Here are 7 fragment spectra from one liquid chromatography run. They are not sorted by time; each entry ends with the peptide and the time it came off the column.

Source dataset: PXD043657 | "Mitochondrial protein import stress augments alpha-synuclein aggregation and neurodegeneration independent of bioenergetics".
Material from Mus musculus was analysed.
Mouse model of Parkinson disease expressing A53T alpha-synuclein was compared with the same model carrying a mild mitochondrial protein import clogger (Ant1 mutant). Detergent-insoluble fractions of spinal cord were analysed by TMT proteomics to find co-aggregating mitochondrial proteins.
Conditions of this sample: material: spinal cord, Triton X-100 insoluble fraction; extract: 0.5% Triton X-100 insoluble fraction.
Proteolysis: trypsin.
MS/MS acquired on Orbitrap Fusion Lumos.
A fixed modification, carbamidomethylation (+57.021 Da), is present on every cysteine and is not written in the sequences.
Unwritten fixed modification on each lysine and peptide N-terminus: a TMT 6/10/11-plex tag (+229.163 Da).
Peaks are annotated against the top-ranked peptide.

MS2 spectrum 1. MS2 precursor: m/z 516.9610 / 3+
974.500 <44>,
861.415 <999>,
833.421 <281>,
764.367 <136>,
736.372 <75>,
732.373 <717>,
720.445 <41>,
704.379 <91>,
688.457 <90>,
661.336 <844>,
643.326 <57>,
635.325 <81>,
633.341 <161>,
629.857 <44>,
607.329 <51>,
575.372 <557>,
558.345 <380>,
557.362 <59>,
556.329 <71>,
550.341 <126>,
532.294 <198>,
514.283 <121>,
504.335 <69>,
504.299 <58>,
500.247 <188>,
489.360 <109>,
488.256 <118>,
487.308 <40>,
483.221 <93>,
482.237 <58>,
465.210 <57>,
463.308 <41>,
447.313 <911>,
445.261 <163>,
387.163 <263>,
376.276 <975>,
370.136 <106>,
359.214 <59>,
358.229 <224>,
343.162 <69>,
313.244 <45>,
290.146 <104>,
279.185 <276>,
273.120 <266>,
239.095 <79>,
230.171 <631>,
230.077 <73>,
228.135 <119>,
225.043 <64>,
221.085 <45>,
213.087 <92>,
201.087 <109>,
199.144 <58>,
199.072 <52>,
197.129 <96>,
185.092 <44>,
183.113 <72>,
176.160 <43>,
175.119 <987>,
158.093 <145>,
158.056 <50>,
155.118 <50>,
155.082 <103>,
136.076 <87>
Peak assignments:
* 376.276 = y(1) +K
* 447.313 = y(2) +A
* 575.372 = y(3) +Q
* 688.457 = y(4) +I
* 358.229 = b(1) +Q
* 445.261 = b(2) +S
* 532.294 = b(3) +S
* 661.336 = b(4) +E
* 732.373 = b(5) +A
* 861.415 = b(6) +E
* 974.500 = b(7) +I
* 557.362 = y(3)-H2O
* 558.345 = y(3)-NH3
* 514.283 = b(3)-H2O
* 643.326 = b(4)-H2O
* 504.299 = a(3)
* 633.341 = a(4)
* 704.379 = a(5)
* 833.421 = a(6)
* 201.087 = internal EA
* 230.171 = tag ion
First choice: QSSEAEIQAK (0.99)
tR = 49.5 min

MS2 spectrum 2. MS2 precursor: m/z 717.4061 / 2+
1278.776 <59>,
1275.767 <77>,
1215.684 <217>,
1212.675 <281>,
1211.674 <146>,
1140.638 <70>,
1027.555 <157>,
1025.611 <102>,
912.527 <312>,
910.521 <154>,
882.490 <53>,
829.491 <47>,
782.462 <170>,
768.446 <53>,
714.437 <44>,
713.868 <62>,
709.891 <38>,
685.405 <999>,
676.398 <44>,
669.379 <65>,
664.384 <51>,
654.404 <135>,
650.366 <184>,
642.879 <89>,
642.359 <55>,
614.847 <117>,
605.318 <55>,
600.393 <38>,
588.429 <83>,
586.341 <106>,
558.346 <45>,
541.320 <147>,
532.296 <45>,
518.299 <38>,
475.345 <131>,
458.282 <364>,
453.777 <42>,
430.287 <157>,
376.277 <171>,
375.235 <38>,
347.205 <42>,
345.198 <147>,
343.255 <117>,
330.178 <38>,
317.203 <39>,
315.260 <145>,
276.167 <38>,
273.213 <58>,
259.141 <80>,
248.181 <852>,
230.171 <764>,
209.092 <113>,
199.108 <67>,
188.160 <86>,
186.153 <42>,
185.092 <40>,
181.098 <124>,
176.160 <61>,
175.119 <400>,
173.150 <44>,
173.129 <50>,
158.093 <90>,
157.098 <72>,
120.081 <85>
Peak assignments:
* 175.119 = y(1) +R
* 276.167 = y(2) +T
* 347.205 = y(3) +A
* 829.491 = y(7)
* 343.255 = b(1) +L
* 458.282 = b(2) +D
* 605.318 = b(3) +M(ox)
* 158.093 = y(1)-NH3
* 259.141 = y(2)-NH3
* 330.178 = y(3)-NH3
* 912.527 = y(8)-CH4SO
* 1027.555 = y(9)-CH4SO
* 541.320 = b(3)-CH4SO
* 654.404 = b(4)-CH4SO
* 782.462 = b(5)-CH4SO
* 910.521 = b(6)-CH4SO
* 1140.638 = b(8)-H2O
* 315.260 = a(1)
* 430.287 = a(2)
* 685.405 = precursor-CH4SO²⁺
* 230.171 = tag ion
First choice: LDM(ox)LQQIATR (0.99)
tR = 75.8 min

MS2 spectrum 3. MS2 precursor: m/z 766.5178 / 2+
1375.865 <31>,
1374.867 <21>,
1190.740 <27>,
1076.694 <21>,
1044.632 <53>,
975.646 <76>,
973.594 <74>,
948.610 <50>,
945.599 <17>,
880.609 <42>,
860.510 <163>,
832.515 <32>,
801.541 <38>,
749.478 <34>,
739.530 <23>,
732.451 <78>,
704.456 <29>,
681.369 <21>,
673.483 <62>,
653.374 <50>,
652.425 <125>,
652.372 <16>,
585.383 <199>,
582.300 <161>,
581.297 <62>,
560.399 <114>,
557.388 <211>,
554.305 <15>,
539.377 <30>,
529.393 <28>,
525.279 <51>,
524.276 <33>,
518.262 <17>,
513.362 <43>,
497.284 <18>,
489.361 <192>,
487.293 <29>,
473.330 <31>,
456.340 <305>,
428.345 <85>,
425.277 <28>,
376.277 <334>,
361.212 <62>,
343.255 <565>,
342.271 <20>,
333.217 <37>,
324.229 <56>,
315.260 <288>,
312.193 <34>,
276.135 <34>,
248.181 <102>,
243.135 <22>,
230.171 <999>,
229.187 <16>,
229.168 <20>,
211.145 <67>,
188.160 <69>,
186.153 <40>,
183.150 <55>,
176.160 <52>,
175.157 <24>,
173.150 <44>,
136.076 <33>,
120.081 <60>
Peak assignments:
* 376.277 = y(1) +K
* 489.361 = y(2) +I
* 652.425 = y(3) +Y
* 975.646 = y(6) +PII
* 1076.694 = y(7) +T
* 343.255 = b(1) +L
* 456.340 = b(2) +I
* 557.388 = b(3) +T
* 880.609 = b(6) +PII
* 539.377 = b(3)-H2O
* 315.260 = a(1)
* 428.345 = a(2)
* 529.393 = a(3)
* 183.150 = internal PI-CO
* 211.145 = internal PI
* 312.193 = internal ITP
* 324.229 = internal PII
* 425.277 = internal ITPI
* 487.293 = internal PIIY
* 136.076 = Y immonium
* 230.171 = tag ion
First choice: LITPIIYIK (0.99)
Apparently also in the isolation window: LLEFQLALK, 2+, precursor 767.00. Ions: y(3) 560.399, b(3) 585.383, y(4) 673.483, b(4) 732.451, y(5) 801.541, b(5) 860.510, y(6) 948.610, b(6) 973.594, b(7) 1044.632, y(8) 1190.740
tR = 119.4 min

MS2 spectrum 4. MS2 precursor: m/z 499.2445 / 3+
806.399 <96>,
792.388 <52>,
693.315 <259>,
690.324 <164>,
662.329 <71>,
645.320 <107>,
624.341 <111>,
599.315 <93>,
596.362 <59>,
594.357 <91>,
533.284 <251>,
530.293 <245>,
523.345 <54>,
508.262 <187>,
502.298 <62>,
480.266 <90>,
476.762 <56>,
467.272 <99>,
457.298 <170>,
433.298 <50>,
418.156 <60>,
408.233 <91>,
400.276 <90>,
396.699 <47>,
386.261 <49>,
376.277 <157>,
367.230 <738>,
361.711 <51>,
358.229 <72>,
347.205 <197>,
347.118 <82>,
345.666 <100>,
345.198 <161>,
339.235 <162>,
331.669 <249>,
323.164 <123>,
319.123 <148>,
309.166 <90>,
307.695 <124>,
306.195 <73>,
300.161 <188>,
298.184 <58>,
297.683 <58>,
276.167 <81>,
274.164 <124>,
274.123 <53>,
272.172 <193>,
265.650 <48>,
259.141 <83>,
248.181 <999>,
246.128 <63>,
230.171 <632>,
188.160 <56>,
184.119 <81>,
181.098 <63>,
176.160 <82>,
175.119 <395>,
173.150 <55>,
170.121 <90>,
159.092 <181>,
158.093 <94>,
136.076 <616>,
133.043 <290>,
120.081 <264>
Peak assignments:
* 175.119 = y(1) +R
* 276.167 = y(2) +T
* 347.205 = y(3) +A
* 533.284 = y(4) +W
* 693.315 = y(5) +C
* 806.399 = y(6) +L
* 367.230 = b(1) +H
* 184.119 = b(1)²⁺
* 530.293 = b(2) +Y
* 265.650 = b(2)²⁺
* 690.324 = b(3) +C
* 345.666 = b(3)²⁺
* 158.093 = y(1)-NH3
* 259.141 = y(2)-NH3
* 339.235 = a(1)
* 502.298 = a(2)
* 662.329 = a(3)
* 418.156 = internal CWA
* 133.043 = C(cam) immonium
* 136.076 = Y immonium
* 159.092 = W immonium
* 230.171 = tag ion
First choice: HYCLCWATR (0.99)
tR = 62.4 min

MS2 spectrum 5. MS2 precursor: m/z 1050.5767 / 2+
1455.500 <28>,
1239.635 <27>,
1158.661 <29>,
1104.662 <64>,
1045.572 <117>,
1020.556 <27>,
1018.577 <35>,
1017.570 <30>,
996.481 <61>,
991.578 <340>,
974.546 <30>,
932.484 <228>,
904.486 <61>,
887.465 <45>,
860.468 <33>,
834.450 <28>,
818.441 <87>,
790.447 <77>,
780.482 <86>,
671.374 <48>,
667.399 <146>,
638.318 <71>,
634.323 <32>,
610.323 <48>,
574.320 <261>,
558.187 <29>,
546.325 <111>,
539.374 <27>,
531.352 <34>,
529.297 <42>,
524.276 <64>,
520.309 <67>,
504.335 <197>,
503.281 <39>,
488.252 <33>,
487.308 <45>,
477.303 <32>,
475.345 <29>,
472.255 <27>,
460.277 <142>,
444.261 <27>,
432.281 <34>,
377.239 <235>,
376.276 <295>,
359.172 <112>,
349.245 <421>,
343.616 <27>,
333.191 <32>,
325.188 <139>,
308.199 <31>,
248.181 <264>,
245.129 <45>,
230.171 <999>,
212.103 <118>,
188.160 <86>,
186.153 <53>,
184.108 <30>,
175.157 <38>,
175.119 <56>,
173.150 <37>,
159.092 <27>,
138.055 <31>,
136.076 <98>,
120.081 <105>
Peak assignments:
* 376.276 = y(1) +K
* 504.335 = y(2) +Q
* 667.399 = y(3) +Y
* 780.482 = y(4) +L
* 991.578 = y(6) +PN
* 1104.662 = y(7) +L
* 377.239 = b(1) +F
* 524.276 = b(2) +M(ox)
* 638.318 = b(3) +N
* 996.481 = b(6) +PFN
* 487.308 = y(2)-NH3
* 974.546 = y(6)-NH3
* 460.277 = b(2)-CH4SO
* 574.320 = b(3)-CH4SO
* 671.374 = b(4)-CH4SO
* 818.441 = b(5)-CH4SO
* 932.484 = b(6)-CH4SO
* 1045.572 = b(7)-CH4SO
* 349.245 = a(1)
* 610.323 = a(3)
* 1018.577 = precursor-CH4SO²⁺
* 325.188 = internal NLP
* 359.172 = internal NPF
* 472.255 = internal PFNL
* 488.252 = internal PNLY
* 120.081 = F immonium
* 136.076 = Y immonium
* 230.171 = tag ion
First choice: FM(ox)NPFNLPNLYQK (0.99)
tR = 115.2 min

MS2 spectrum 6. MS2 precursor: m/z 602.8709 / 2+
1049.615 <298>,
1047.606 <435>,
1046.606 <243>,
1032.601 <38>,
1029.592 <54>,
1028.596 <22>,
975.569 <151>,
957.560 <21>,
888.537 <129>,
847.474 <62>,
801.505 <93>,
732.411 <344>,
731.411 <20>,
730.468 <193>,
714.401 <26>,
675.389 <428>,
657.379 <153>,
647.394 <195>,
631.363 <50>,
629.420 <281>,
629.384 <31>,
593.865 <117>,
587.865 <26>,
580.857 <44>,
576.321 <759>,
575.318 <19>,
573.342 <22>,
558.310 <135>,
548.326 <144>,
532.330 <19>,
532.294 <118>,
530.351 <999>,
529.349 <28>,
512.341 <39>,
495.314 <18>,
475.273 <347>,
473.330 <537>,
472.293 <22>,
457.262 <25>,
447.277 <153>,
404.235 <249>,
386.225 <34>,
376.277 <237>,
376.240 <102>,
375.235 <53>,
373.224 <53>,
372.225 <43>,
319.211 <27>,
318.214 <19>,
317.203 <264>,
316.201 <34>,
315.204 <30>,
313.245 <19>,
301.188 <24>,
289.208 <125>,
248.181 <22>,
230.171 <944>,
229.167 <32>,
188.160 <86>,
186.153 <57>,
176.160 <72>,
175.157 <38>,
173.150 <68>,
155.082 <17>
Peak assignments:
* 376.277 = y(1) +K
* 473.330 = y(2) +P
* 530.351 = y(3) +G
* 629.420 = y(4) +V
* 730.468 = y(5) +T
* 801.505 = y(6) +A
* 888.537 = y(7) +S
* 317.203 = b(1) +S
* 404.235 = b(2) +S
* 475.273 = b(3) +A
* 576.321 = b(4) +T
* 675.389 = b(5) +V
* 732.411 = b(6) +G
* 512.341 = y(3)-H2O
* 386.225 = b(2)-H2O
* 457.262 = b(3)-H2O
* 558.310 = b(4)-H2O
* 657.379 = b(5)-H2O
* 714.401 = b(6)-H2O
* 289.208 = a(1)
* 376.240 = a(2)
* 447.277 = a(3)
* 548.326 = a(4)
* 647.394 = a(5)
* 593.865 = precursor-H2O²⁺
* 155.082 = internal GP
* 230.171 = tag ion
First choice: SSATVGPK (0.99)
tR = 38.0 min

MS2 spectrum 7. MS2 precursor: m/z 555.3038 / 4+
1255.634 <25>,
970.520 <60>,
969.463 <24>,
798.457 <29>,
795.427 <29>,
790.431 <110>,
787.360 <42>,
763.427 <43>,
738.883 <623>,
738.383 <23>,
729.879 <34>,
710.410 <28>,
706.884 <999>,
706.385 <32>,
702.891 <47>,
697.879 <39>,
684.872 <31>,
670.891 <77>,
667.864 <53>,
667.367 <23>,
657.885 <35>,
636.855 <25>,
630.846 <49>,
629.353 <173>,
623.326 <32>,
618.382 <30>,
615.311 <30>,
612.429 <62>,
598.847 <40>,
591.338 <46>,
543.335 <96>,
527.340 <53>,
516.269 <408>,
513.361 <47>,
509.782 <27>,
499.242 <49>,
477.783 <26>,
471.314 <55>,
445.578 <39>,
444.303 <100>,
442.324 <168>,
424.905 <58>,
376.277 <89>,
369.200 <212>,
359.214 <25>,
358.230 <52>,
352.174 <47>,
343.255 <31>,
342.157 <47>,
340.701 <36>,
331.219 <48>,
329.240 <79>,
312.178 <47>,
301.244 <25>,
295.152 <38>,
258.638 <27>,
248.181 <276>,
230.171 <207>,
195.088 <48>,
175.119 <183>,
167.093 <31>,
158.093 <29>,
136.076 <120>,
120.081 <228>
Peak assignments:
* 175.119 = y(1) +R
* 312.178 = y(2) +H
* 369.200 = y(3) +G
* 516.269 = y(4) +F
* 258.638 = y(4)²⁺
* 629.353 = y(5) +L
* 331.219 = b(1) +T
* 444.303 = b(2) +L
* 591.338 = b(3) +M(ox)
* 509.782 = b(7)²⁺
* 630.846 = b(9)²⁺ +LE
* 738.883 = b(11)²⁺ +TD
* 795.427 = b(12)²⁺ +I
* 158.093 = y(1)-NH3
* 295.152 = y(2)-NH3
* 352.174 = y(3)-NH3
* 499.242 = y(4)-NH3
* 527.340 = b(3)-CH4SO
* 798.457 = b(6)-CH4SO
* 729.879 = b(11)-H2O²⁺
* 167.093 = internal GH-CO
* 195.088 = internal GH
* 342.157 = internal FGH
* 120.081 = F immonium
* 230.171 = tag ion
First choice: TLM(ox)VGDRLETDILFGHR (0.99)
tR = 99.7 min